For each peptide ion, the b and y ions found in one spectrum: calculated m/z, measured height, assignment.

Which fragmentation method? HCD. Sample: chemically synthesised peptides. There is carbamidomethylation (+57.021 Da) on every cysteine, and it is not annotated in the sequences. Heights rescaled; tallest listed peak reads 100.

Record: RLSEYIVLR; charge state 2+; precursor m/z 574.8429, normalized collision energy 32
1) [175.12,100] [y1]
2) [861.48,36] [b7]
3) [762.41,32] [b6]
4) [974.57,26] [b8]
5) [992.58,26] [y8]
6) [649.33,22] [b5]
7) [879.49,22] [y7]
8) [663.42,20] [y5]
9) [486.27,18] [b4]
10) [288.20,6] [y2]
11) [387.27,5] [y3]
12) [381.71,4] [b6 2+]
13) [431.25,4] [b7 2+]
14) [500.36,4] [y4]
15) [792.46,4] [y6]
16) [270.19,3] [b2]
17) [325.17,1] [b5 2+]
18) [357.22,1] [b3]

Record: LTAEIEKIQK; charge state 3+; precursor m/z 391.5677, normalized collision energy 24
1) [530.31,100] [y9 2+]
2) [479.78,64] [y8 2+]
3) [758.48,15] [y6]
4) [887.52,12] [y7]
5) [444.26,11] [y7 2+]
6) [645.39,11] [y5]
7) [215.14,9] [b2]
8) [379.74,7] [y6 2+]
9) [516.35,5] [y4]
10) [147.11,4] [y1]
11) [388.26,3] [y3]
12) [275.17,2] [y2]
13) [415.22,2] [b4]
14) [785.44,2] [b7]

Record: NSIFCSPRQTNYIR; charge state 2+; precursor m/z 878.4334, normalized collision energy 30
1) [175.12,100] [y1]
2) [315.17,51] [b3]
3) [202.08,44] [b2]
4) [1581.75,27] [b13]
5) [524.29,20] [y8 2+]
6) [653.30,19] [b11 2+]
7) [462.23,12] [b4]
8) [794.42,11] [y6]
9) [567.80,10] [y9 2+]
10) [451.27,8] [y3]
11) [288.20,7] [y2]
12) [666.36,7] [y5]
13) [1305.60,7] [b11]
14) [1468.66,7] [b12]
15) [721.35,6] [y11 2+]
16) [734.84,6] [b12 2+]
17) [962.45,6] [b8]
18) [565.31,5] [y4]

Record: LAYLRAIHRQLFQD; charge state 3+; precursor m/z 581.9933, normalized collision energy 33
1) [780.43,100] [y12 2+]
2) [815.94,83] [y13 2+]
3) [741.94,82] [b12 2+]
4) [668.40,50] [b11 2+]
5) [185.13,25] [b2]
6) [805.97,22] [b13 2+]
7) [611.86,17] [b10 2+]
8) [134.04,15] [y1]
9) [698.89,15] [y11 2+]
10) [262.10,9] [y2]
11) [547.83,7] [b9 2+]
12) [943.47,7] [y7]
13) [688.41,5] [b6]
14) [409.17,4] [y3]

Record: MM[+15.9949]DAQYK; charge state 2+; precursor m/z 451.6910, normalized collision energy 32
1) [624.30,100] [y5]
2) [771.33,72] [y6]
3) [310.18,47] [y2]
4) [509.27,39] [y4]
5) [147.11,30] [y1]
6) [279.08,16] [b2]
7) [386.17,9] [y6 2+]
8) [394.11,5] [b3]
9) [438.23,5] [y3]
10) [465.15,5] [b4]

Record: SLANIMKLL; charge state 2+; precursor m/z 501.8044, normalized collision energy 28
1) [201.12,100] [b2]
2) [132.10,32] [y1]
3) [373.28,27] [y3]
4) [504.32,25] [y4]
5) [802.49,23] [y7]
6) [272.16,22] [b3]
7) [245.19,16] [y2]
8) [386.20,12] [b4]
9) [499.29,11] [b5]
10) [731.45,11] [y6]
11) [617.41,9] [y5]
12) [630.33,4] [b6]
13) [871.51,4] [b8]
14) [758.42,3] [b7]

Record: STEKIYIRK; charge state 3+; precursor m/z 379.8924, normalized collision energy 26
1) [525.82,100] [y8 2+]
2) [579.36,95] [y4]
3) [475.30,83] [y7 2+]
4) [692.45,68] [y5]
5) [410.77,42] [y6 2+]
6) [416.30,40] [y3]
7) [189.09,25] [b2]
8) [303.21,19] [y2]
9) [820.54,14] [y6]
10) [346.73,11] [y5 2+]
11) [559.31,11] [b5]
12) [147.11,10] [y1]
13) [290.18,8] [y4 2+]
14) [446.22,7] [b4]
15) [496.28,5] [b8 2+]
16) [722.37,3] [b6]
17) [208.65,2] [y3 2+]

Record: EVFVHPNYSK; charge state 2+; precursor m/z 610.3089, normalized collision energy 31
1) [608.30,100] [y5]
2) [745.36,39] [y6]
3) [229.12,34] [b2]
4) [991.50,33] [y8]
5) [496.25,25] [y8 2+]
6) [376.19,23] [b3]
7) [373.19,21] [y6 2+]
8) [844.43,18] [y7]
9) [511.25,13] [y4]
10) [234.14,10] [y2]
11) [612.31,10] [b5]
12) [147.11,9] [y1]
13) [397.21,7] [y3]
14) [545.79,7] [y9 2+]
15) [422.72,5] [y7 2+]
16) [475.26,3] [b4]
17) [823.41,2] [b7]
18) [986.47,2] [b8]
19) [1073.51,2] [b9]

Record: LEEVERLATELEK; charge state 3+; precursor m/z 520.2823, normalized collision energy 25
1) [658.86,100] [y11 2+]
2) [723.38,52] [y12 2+]
3) [243.13,17] [b2]
4) [594.34,12] [y10 2+]
5) [544.80,6] [y9 2+]
6) [147.11,2] [y1]
7) [372.18,2] [b3]
8) [619.33,2] [y5]
9) [1170.60,2] [b10]
10) [480.28,1] [y8 2+]
11) [690.37,1] [y6]

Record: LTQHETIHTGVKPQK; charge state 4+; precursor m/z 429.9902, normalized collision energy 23
1) [535.29,100] [y14 3+]
2) [501.61,14] [y13 3+]
3) [687.88,14] [y12 2+]
4) [458.92,12] [y12 3+]
5) [215.14,7] [b2]
6) [379.23,7] [y7 2+]
7) [447.76,7] [y8 2+]
8) [372.22,5] [y3]
9) [480.75,5] [b8 2+]
10) [524.28,5] [b14 3+]
11) [554.83,5] [y10 2+]
12) [619.35,5] [y11 2+]
13) [656.41,5] [y6]
14) [757.46,5] [y7]
15) [147.11,2] [y1]
16) [609.32,2] [b11 2+]